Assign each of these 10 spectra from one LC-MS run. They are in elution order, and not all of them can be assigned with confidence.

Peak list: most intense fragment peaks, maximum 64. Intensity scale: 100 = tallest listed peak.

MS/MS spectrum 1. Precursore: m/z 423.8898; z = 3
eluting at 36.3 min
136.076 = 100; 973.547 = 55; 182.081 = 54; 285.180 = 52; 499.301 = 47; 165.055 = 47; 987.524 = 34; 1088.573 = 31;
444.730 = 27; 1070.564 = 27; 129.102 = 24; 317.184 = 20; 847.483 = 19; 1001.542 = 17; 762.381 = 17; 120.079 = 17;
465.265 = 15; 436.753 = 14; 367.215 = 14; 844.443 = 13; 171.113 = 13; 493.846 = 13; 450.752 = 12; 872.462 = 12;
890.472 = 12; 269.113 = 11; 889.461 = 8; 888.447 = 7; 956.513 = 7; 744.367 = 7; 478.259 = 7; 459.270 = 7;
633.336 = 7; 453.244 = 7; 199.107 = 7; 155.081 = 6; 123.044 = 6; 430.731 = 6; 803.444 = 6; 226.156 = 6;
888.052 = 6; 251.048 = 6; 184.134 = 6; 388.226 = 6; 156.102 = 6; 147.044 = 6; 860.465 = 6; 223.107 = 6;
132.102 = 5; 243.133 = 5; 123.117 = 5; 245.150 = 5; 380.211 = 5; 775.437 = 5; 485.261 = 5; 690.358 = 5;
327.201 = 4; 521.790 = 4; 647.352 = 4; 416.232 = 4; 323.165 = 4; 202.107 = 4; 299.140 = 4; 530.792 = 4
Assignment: TPKEFREISY (confident)
Molecular formula: C58H88N14O18
Error: +5.9 ppm
Share of listed intensity explained: 39%
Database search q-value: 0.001
Protein's organism: Homo sapiens
Precursor neutral mass: 1268.648 Da
Order not fixed by the main ion series: T1-P2, E4-R6
Peak annotations:
F immonium 120.079
Y immonium 136.076
a2 171.113
y1 182.081
b2 199.107
y2 269.113
b3 327.201
b6^2 380.211
b7^2 444.730
a8 973.547
b8 1001.542
b9-H2O 1070.564
b9 1088.573

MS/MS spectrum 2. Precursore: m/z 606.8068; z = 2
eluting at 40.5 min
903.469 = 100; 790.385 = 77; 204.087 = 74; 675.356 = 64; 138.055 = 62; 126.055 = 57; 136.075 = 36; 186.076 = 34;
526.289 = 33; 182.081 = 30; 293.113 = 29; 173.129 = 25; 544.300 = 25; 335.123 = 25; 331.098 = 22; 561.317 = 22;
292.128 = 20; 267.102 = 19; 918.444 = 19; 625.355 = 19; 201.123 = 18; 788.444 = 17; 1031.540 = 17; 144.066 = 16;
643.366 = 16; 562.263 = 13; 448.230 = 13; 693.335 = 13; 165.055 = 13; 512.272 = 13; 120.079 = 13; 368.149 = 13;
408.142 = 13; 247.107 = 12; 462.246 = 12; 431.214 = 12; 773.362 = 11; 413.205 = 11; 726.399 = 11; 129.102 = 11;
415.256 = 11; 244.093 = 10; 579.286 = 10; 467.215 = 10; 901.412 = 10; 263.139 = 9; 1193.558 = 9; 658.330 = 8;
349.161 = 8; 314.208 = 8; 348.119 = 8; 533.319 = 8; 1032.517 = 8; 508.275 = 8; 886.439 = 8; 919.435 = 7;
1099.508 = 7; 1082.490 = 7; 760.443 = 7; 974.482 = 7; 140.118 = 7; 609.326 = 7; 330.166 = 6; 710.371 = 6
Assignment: IPNHVNLDQY (confident)
Molecular formula: C54H81N15O17
Error: +4.6 ppm
Share of listed intensity explained: 34%
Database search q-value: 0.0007
Protein's organism: Homo sapiens
Precursor neutral mass: 1211.599 Da
Order not fixed by the main ion series: P2-H4
Peak annotations:
Y immonium 136.075
y1 182.081
y2-H2O 292.128
y2-NH3 293.113
int(PNH) 349.161
y3-NH3 408.142
int(PNHV) 448.230
b4 462.246
a5 533.319
b5 561.317
b6-NH3 658.330
b6 675.356
a7 760.443
b7 788.444
b8-NH3 886.439
b8 903.469
b9 1031.540
y9-NH3 1082.490
y9 1099.508

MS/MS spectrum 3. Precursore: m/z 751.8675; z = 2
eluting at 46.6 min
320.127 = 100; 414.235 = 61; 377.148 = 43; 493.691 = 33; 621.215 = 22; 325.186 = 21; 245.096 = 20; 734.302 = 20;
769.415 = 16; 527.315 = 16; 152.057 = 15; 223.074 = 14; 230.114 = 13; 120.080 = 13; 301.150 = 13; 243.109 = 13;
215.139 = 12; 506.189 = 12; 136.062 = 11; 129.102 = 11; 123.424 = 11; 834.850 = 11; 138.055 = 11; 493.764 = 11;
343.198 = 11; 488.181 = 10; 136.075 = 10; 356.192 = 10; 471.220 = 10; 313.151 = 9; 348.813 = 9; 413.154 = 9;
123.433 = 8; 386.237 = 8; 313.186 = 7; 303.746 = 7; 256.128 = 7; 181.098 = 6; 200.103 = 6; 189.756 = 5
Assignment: ITQAINQLDEGPM[+15.9949]G (confident)
Molecular formula: C62H103N17O24S
Error: +8.1 ppm
Share of listed intensity explained: 72%
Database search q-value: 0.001
Protein's organism: Homo sapiens
Precursor neutral mass: 1501.720 Da
Order not fixed by the main ion series: I1-T2, N6-Q7, M13-G14
Peak annotations:
int(QA) 200.103
b2 215.139
y2 223.074
int(TQ) 230.114
int(NQ) 243.109
int(PM[+15.9949]) 245.096
y3-CH4SO 256.128
int(TQA) 301.150
y4-CH4SO 313.151
int(QAI) 313.186
y3 320.127
b3-H2O 325.186
b3 343.198
int(INQ) 356.192
y4 377.148
a4 386.237
b4 414.235
int(NQLD) 471.220
y5-H2O 488.181
y5 506.189
b5 527.315
y6 621.215
y7 734.302
b7 769.415

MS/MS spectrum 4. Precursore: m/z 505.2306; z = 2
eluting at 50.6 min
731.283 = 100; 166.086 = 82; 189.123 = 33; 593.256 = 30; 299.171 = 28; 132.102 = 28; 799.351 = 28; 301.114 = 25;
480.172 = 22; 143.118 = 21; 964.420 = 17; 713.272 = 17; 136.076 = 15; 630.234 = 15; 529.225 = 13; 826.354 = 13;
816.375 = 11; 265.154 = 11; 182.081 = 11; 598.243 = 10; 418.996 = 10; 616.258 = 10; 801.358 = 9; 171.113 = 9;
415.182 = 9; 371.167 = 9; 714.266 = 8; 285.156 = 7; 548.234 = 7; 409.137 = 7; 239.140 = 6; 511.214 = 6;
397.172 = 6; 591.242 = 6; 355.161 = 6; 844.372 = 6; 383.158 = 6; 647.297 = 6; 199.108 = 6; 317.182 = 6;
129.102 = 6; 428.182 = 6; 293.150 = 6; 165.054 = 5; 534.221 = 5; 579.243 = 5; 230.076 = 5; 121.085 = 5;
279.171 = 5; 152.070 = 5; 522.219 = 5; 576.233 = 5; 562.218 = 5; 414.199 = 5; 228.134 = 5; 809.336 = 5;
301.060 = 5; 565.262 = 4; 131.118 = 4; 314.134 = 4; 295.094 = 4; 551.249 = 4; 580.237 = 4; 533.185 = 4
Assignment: TPSENSDLF (leaning); alternatively PTDSQDSLF (doubtful)
Precursor neutral mass: 1008.447 Da
Peak annotations for the first candidate:
y1 166.086
a2 171.113
b2 199.108
y2 279.171
int(PSE) 314.134
b4-H2O 397.172
b4 415.182
b5-H2O 511.214
b5 529.225
b6-H2O 598.243
b6 616.258
int(PSENSD) 630.234
b7-H2O 713.272
b7-NH3 714.266
b7 731.283
a8 816.375
b8-H2O 826.354
b8 844.372

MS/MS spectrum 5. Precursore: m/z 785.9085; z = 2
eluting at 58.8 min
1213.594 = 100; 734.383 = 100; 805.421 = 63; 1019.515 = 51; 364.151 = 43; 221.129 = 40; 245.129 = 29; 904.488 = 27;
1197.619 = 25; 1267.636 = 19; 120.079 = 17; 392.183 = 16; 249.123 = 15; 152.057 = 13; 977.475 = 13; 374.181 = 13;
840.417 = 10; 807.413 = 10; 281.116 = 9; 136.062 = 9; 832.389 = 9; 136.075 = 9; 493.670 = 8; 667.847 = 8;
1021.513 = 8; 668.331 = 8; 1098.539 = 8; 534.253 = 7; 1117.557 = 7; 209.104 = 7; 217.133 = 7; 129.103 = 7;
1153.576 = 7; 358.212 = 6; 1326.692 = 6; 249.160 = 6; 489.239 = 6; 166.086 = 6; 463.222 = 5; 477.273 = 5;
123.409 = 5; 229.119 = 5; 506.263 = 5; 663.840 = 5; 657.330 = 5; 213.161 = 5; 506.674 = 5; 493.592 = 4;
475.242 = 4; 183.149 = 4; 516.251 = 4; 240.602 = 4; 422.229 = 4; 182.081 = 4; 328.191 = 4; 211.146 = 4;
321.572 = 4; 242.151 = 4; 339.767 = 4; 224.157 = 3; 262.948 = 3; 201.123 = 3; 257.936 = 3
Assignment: FPLPGVQSSGQVHAF (confident)
Molecular formula: C73H107N19O20
Error: +5.4 ppm
Share of listed intensity explained: 28%
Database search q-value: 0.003
Protein's organism: Homo sapiens
Precursor neutral mass: 1569.802 Da
Order not fixed by the main ion series: F1-P2, P4-Q7, S8-Q11
Peak annotations:
F immonium 120.079
y1 166.086
a2 217.133
b2 245.129
b3 358.212
y3 374.181
y13^2 663.840
b13^2 667.847
y8 832.389
b11 1098.539
b12 1197.619
y12 1213.594
y13 1326.692

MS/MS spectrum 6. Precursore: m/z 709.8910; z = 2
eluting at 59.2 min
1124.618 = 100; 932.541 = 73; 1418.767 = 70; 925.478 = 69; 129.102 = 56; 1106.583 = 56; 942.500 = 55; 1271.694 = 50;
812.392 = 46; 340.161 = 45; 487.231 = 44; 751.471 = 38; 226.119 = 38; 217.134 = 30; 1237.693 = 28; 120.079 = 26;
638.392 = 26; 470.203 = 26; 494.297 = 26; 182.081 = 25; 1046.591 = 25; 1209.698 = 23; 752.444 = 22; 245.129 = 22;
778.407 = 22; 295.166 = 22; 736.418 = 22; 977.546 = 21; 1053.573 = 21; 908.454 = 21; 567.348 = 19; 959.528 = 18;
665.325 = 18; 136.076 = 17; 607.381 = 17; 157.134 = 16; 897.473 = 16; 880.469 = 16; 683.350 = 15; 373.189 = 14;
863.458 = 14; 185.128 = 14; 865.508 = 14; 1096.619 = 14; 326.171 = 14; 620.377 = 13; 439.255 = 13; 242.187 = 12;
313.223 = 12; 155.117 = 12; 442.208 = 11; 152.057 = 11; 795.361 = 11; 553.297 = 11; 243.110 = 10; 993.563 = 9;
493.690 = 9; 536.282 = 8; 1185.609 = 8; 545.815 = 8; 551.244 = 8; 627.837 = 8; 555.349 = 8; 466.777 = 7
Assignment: FPQNPVELKALY (confident)
Molecular formula: C68H103N15O18
Error: +4.9 ppm
Share of listed intensity explained: 71%
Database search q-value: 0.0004
Protein's organism: Homo sapiens
Precursor neutral mass: 1417.767 Da
Order not fixed by the main ion series: P5-V6
Peak annotations:
F immonium 120.079
Y immonium 136.076
int(AL-CO) 157.134
y1 182.081
int(AL) 185.128
a2 217.134
int(PQ) 226.119
int(LK) 242.187
int(QN) 243.110
b2 245.129
y2 295.166
int(LKA) 313.223
int(PVE) 326.171
int(PQN) 340.161
b3 373.189
int(PVEL) 439.255
y8^2 466.777
b4-NH3 470.203
b4 487.231
y4 494.297
int(PQNPV) 536.282
int(PVELK) 567.348
y5 607.381
y11-NH3^2 627.837
int(PVELKA) 638.392
int(PQNPVE) 665.325
b6 683.350
y6 736.418
b7-NH3 795.361
b7 812.392
b8-NH3 908.454
b8 925.478
y8 932.541
y9 1046.591
b9 1053.573
a10 1096.619
b10 1124.618
a11 1209.698
b11 1237.693
y11 1271.694
parent 1418.767

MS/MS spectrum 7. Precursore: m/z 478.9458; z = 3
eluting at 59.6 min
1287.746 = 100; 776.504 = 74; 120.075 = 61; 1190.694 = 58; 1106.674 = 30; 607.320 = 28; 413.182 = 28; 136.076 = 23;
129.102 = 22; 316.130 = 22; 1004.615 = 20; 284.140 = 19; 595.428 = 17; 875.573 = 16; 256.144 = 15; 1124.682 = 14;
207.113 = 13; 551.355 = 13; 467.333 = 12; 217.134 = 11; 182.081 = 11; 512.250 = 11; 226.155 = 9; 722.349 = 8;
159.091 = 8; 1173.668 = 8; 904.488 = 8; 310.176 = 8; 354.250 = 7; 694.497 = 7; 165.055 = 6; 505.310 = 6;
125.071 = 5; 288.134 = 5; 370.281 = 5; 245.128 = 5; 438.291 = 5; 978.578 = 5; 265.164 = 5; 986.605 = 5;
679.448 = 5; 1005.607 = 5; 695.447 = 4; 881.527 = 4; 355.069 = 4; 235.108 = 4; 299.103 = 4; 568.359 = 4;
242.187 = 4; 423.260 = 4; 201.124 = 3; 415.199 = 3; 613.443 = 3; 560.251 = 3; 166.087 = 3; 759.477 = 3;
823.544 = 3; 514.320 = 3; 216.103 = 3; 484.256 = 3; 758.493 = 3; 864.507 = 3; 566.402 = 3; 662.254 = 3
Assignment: FPWEVPKKLKY (confident)
Molecular formula: C73H107N15O15
Error: +5.9 ppm
Share of listed intensity explained: 66%
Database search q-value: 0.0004
Protein's organism: Homo sapiens
Precursor neutral mass: 1433.816 Da
Order not fixed by the main ion series: none
Peak annotations:
Y immonium 136.076
W immonium 159.091
y1 182.081
a2 217.134
int(PK) 226.155
int(KL) 242.187
b2 245.128
int(PW-CO) 256.144
int(PW) 284.140
int(WE-CO) 288.134
y2 310.176
int(WE) 316.130
int(PKK) 354.250
int(KKL) 370.281
int(PWE) 413.182
int(WEV) 415.199
y3 423.260
y7^2 438.291
int(PKKL) 467.333
int(PWEV) 512.250
y4 551.355
b4 560.251
int(PKKLK) 595.428
y5 679.448
y6-NH3 759.477
y6 776.504
y7 875.573
y8-H2O 986.605
y8 1004.615
y9-NH3 1173.668
y9 1190.694
y10 1287.746

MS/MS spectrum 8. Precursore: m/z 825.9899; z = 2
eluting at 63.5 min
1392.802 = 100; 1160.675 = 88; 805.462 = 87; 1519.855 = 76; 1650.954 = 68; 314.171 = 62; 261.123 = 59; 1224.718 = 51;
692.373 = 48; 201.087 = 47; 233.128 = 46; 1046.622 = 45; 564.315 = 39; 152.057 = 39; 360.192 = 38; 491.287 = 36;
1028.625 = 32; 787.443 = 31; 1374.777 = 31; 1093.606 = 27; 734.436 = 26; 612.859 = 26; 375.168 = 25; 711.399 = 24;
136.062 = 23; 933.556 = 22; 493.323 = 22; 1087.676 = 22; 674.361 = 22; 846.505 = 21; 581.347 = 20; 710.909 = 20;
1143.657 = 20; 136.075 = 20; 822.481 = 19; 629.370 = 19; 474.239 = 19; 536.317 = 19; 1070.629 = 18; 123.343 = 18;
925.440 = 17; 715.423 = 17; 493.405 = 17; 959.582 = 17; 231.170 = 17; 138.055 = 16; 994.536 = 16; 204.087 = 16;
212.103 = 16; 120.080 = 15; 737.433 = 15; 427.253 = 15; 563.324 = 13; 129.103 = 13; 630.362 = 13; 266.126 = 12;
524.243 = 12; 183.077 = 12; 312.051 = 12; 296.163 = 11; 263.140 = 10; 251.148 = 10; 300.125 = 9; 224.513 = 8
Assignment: EALIHQLKINPYVL (confident)
Molecular formula: C78H127N19O20
Error: +8.9 ppm
Share of listed intensity explained: 67%
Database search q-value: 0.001
Protein's organism: Homo sapiens
Precursor neutral mass: 1649.965 Da
Order not fixed by the main ion series: E1-A2
Peak annotations:
Y immonium 136.075
b2-H2O 183.077
b2 201.087
int(NP) 212.103
y2 231.170
int(PY-CO) 233.128
int(PY) 261.123
int(YV) 263.140
int(HQ) 266.126
b3-H2O 296.163
b3 314.171
int(PYV) 360.192
int(NPY) 375.168
b4 427.253
int(NPYV) 474.239
y4 491.287
a5 536.317
b5 564.315
y10^2 612.859
b11^2 629.370
b6-H2O 674.361
b6 692.373
b12^2 710.909
b7-H2O 787.443
b7 805.462
y7 846.505
b8 933.556
y8 959.582
b9-H2O 1028.625
b9 1046.622
y9-NH3 1070.629
b10-NH3 1143.657
b10 1160.675
y10 1224.718
b13 1519.855
parent 1650.954

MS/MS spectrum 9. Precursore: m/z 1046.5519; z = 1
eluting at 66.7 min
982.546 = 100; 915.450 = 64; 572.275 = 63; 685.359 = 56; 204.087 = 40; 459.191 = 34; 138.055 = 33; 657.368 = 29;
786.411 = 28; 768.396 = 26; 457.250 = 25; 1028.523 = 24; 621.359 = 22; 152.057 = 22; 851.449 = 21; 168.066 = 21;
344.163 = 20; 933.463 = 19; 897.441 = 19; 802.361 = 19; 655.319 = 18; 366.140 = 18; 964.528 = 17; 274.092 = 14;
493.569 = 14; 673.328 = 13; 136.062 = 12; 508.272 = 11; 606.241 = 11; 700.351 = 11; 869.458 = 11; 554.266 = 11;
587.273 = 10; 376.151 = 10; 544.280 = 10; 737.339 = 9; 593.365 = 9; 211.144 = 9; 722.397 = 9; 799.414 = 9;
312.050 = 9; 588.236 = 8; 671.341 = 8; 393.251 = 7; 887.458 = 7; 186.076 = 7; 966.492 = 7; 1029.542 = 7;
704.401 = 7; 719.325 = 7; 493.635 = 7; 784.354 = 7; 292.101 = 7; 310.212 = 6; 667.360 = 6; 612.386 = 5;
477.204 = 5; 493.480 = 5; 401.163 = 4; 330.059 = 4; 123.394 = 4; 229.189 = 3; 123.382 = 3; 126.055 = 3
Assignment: LPVM[+15.9949]DLTEL (confident)
Molecular formula: C46H79N9O16S
Error: +7.7 ppm
Share of listed intensity explained: 58%
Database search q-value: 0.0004
Protein's organism: Homo sapiens
Precursor neutral mass: 1045.545 Da
Order not fixed by the main ion series: none
Peak annotations:
b2 211.144
b3 310.212
int(PVM[+15.9949]) 344.163
int(M[+15.9949]DL) 376.151
b4-CH4SO 393.251
b4 457.250
int(PVM[+15.9949]D) 459.191
int(M[+15.9949]DLT) 477.204
a5 544.280
b5-H2O 554.266
b5 572.275
b6-CH4SO 621.359
a6 657.368
b6 685.359
y6-H2O 719.325
y6 737.339
b7-H2O 768.396
b7 786.411
b8-CH4SO 851.449
y8-CH4SO 869.458
a8 887.458
b8-H2O 897.441
b8 915.450
y8 933.463
parent-CH4SO 982.546

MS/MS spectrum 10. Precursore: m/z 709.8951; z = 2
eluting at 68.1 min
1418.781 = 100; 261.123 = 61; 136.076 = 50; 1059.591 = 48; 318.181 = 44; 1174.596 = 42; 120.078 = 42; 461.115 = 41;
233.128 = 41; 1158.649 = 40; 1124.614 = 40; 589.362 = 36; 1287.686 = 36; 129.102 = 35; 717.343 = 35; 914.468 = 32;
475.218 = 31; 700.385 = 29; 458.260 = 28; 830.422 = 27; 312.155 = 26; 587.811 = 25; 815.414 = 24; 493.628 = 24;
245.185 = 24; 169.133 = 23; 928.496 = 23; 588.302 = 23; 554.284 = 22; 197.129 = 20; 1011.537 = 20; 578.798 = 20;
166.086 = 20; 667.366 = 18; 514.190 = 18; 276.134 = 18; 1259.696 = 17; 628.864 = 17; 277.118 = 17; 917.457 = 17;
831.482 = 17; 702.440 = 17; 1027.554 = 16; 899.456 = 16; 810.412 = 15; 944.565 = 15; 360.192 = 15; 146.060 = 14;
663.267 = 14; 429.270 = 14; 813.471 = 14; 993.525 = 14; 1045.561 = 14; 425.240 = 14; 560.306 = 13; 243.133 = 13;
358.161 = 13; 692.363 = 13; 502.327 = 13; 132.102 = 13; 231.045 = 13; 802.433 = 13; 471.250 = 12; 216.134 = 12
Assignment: YPVDLEISKELL (fairly confident); alternatively PYVDLEISKELL (doubtful)
Molecular formula: C66H107N13O21
Error: +3.7 ppm
Share of listed intensity explained: 62%
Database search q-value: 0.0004
Protein's organism: Homo sapiens
Precursor neutral mass: 1417.776 Da
Order not fixed by the main ion series: Y1-P2
Peak annotations for the first candidate:
y1 132.102
Y immonium 136.076
int(PV-CO) 169.133
int(PV) 197.129
int(SK) 216.134
a2 233.128
int(LE) 243.133
y2 245.185
b2 261.123
int(PVD) 312.155
int(DLE) 358.161
b3 360.192
int(PVDL) 425.240
int(EISK) 458.260
b4 475.218
y4 502.327
int(PVDLE) 554.284
a5 560.306
b10-H2O^2 578.798
b5 588.302
y5 589.362
int(PVDLEI) 667.366
y6 702.440
b6 717.343
a7 802.433
y7-H2O 813.471
b7 830.422
y7 831.482
b8-H2O 899.456
b8 917.457
y8 944.565
b9-H2O 1027.554
b9 1045.561
y9 1059.591
y10 1158.649
b10 1174.596
b11 1287.686
parent 1418.781

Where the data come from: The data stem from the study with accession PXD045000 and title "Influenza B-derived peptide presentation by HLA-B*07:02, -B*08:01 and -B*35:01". Taxon: Homo sapiens. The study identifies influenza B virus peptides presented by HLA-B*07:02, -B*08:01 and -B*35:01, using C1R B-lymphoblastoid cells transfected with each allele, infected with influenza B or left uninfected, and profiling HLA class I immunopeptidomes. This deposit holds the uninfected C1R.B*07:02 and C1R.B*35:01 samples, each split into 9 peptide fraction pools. Sample details: strain: C1R.B*35:01; material: B-lymphoblastoid cells; genotype: transfected with HLA-B*35:01; treatment: uninfected; extract: HLA class I peptides immunopurified with W6/32 antibody; fraction: pool 6. No protease step here; the peptides were measured undigested. Spectrometer: Q Exactive.